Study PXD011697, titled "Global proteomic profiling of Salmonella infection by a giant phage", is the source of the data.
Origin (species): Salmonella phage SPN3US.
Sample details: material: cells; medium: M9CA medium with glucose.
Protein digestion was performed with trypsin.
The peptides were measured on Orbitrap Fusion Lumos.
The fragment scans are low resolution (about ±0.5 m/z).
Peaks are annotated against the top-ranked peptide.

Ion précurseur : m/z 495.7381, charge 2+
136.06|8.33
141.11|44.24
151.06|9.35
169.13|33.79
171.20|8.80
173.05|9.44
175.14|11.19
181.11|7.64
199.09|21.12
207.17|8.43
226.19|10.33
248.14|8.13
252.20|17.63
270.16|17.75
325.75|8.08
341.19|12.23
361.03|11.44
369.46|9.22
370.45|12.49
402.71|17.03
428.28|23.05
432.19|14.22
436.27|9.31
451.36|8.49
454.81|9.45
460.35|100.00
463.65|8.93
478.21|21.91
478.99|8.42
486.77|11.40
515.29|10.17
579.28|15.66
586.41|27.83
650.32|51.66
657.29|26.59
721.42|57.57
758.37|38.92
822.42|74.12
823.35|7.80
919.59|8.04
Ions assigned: 175.14 -> y1 +R | 432.19 -> y3 +QE | 579.28 -> y4 +M[Oxidation] | 650.32 -> y5 +A | 325.75 -> y5++ | 721.42 -> y6 +A | 822.42 -> y7 +T | 919.59 -> y8 +P | 460.35 -> y8++ | 169.13 -> b2 +AP | 270.16 -> b3 +T | 341.19 -> b4 +A | 151.06 -> b2-H2O | 252.20 -> b3-H2O | 141.11 -> a2 | 486.77 -> prec-H2O++ | 823.35 -> y7 13C
Peptide matches:
1) APTAAM[Oxidation]QER (99%)
Mods: oxidation on M6
Molecular formula: C39H67N13O15S
Explained intensity: 60%
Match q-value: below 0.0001
Order not fixed by the main ion series: Q7-E8